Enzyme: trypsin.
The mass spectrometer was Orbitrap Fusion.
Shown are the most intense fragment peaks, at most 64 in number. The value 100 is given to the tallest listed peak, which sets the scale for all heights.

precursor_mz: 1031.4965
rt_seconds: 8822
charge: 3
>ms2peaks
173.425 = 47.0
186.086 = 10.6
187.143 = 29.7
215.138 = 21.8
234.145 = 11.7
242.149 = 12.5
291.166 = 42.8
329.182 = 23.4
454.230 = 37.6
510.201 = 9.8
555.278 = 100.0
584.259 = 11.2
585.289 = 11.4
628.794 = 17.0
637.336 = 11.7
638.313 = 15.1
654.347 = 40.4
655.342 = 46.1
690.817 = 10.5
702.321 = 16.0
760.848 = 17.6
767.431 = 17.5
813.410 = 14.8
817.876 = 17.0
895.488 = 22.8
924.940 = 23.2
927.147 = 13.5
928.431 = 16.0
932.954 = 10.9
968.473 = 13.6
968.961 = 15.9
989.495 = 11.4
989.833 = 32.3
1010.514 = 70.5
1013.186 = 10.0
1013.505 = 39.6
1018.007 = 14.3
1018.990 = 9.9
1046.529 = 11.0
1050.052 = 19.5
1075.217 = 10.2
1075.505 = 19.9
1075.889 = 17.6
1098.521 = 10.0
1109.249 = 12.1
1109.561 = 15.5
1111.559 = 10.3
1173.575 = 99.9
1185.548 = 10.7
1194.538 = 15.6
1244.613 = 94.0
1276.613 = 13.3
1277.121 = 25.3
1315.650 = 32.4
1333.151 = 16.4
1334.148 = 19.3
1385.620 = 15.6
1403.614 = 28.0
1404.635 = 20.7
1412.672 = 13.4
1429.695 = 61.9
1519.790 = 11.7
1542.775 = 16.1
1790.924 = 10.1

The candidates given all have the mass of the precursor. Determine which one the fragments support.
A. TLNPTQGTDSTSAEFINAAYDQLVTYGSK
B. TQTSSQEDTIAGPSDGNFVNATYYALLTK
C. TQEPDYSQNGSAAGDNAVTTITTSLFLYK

The answer is A, TLNPTQGTDSTSAEFINAAYDQLVTYGSK.

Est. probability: 0.99
Fragment ions:
y2: 234.145
y3: 291.166
y4: 454.230
y5: 555.278
y6: 654.347
y7: 767.431
y8: 895.488
y9: 1010.514
y10: 1173.575
y11: 1244.613
y12: 1315.650
y13: 1429.695
y14: 1542.775
b2: 215.138
b3: 329.182
b6: 655.342
b8: 813.410
b9: 928.431
b14: 1403.614
y13-17: 1412.672
b6-18: 637.336
b6-17: 638.313
b12-18: 1185.548
b14-18: 1385.620
a2: 187.143
int. QG: 186.086
int. QL: 242.149